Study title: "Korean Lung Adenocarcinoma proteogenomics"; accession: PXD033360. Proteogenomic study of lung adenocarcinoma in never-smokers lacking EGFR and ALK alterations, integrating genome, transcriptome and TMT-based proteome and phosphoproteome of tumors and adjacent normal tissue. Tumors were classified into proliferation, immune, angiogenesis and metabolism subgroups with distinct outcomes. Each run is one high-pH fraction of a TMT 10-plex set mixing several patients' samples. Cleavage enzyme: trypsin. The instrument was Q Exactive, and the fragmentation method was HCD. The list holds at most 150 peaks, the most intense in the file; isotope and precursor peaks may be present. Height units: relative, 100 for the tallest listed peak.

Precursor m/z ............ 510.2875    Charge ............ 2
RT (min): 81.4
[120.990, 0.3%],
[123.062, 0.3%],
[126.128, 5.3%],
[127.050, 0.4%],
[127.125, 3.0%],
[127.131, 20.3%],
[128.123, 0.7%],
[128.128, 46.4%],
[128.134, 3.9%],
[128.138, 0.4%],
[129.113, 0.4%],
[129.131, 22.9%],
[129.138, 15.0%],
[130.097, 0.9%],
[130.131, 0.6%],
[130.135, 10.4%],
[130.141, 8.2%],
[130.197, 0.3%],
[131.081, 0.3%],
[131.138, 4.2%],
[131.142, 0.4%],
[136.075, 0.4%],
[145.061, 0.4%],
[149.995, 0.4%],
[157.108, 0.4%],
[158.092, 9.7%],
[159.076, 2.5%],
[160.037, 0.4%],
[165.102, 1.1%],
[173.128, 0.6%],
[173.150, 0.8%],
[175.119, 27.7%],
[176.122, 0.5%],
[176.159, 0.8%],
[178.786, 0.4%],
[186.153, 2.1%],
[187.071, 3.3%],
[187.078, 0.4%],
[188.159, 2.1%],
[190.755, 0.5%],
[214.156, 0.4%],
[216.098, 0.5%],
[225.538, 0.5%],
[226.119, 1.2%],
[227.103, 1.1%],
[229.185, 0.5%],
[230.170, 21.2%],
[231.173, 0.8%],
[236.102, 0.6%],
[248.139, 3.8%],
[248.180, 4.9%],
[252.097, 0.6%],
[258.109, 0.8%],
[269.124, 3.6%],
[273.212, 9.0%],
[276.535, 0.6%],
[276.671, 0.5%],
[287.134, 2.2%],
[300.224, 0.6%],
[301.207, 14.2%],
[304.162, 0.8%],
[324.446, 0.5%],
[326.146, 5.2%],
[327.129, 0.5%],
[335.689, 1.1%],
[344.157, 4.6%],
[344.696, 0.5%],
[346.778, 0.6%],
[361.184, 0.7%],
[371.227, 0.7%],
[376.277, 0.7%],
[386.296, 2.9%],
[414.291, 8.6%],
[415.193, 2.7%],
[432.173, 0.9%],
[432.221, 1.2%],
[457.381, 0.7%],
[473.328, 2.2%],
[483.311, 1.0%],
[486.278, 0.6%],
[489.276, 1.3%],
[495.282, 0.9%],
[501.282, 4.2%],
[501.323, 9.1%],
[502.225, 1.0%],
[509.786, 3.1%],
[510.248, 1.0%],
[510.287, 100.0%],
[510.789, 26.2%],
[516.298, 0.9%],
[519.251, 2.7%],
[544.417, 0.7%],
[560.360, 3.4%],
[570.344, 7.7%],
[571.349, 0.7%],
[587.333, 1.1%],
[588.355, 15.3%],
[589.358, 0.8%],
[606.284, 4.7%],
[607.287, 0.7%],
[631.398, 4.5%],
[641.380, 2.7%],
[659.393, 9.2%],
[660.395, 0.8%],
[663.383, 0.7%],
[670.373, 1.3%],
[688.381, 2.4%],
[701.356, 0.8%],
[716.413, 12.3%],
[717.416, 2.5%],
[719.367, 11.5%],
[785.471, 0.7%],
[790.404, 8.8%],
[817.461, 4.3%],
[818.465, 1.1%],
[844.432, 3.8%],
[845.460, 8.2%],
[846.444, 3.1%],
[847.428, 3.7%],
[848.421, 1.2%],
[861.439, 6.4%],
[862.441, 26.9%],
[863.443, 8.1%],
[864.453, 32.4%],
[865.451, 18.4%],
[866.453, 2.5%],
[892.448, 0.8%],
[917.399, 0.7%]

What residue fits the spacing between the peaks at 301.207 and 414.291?
Between the peaks lies a gap of 113.084, matching leucine or isoleucine (L/I), for which the residue mass is 113.084.

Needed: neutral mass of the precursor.
Computed: 1018.560 Da. Method: (m/z − 1.00728) × 2.

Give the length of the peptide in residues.
Length: 8 residues.

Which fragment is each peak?
175.119,y1
304.162,y2
361.184,y3
432.221,y4
519.251,y5
606.284,y6
719.367,y7
301.207,b1
414.291,b2
501.323,b3
588.355,b4
659.393,b5
716.413,b6
845.460,b7
157.108,y1-H2O
158.092,y1-NH3
287.134,y2-NH3
344.157,y3-NH3
415.193,y4-NH3
502.225,y5-NH3
701.356,y7-H2O
483.311,b3-H2O
570.344,b4-H2O
641.380,b5-H2O
273.212,a1
386.296,a2
473.328,a3
560.360,a4
631.398,a5
817.461,a7
501.282,parent-H2O++
510.287,parent++
131.081,internal-SA-CO
159.076,internal-SA
187.071,internal-GE
216.098,internal-SAG
258.109,internal-AGE
129.113,imm(R)
230.170,tag ion
126.128,tag reporter
127.125,tag reporter
127.131,tag reporter
128.123,tag reporter
128.128,tag reporter
128.134,tag reporter
128.138,tag reporter
129.131,tag reporter
129.138,tag reporter
130.131,tag reporter
130.135,tag reporter
130.141,tag reporter
131.138,tag reporter
131.142,tag reporter
176.122,y1 iso1
231.173,tag ion iso1
510.789,parent++ iso1
571.349,b4-H2O iso1
589.358,b4 iso1
607.287,y6 iso1
660.395,b5 iso1
717.416,b6 iso1
818.465,a7 iso1

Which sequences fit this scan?
1. [TMT6plex]-ALSSAGER, 99%